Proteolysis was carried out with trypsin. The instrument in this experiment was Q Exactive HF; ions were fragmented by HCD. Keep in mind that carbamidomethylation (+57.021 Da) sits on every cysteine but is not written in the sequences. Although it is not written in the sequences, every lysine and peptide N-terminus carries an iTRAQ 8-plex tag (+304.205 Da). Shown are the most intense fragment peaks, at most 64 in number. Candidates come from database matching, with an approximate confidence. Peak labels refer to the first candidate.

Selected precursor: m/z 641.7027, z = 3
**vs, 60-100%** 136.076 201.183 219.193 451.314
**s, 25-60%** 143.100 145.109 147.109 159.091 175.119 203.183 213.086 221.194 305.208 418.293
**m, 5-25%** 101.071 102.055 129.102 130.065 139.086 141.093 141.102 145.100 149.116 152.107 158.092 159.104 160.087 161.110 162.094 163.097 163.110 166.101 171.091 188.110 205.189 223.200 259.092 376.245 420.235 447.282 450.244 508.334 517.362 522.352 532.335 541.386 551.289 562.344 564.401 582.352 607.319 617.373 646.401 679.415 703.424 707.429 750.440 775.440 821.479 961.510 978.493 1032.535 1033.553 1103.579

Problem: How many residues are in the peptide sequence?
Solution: The peptide is 13 residues long.

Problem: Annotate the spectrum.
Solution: y1 = 451.31 | b1 = 418.29 | whole tag = 305.21 | imm(E) = 102.06 | y2 = 522.35 | b6 = 961.51 | b8 = 1103.58 | b2 = 517.36 | b3 = 646.40 | y4 = 707.43 | b7 = 1032.54 | b4 = 775.44

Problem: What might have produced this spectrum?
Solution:
1) LVEEAN(deam)AAINAAK: 98%

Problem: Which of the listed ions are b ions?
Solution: b1, b2, b3, b4, b6, b7 and b8.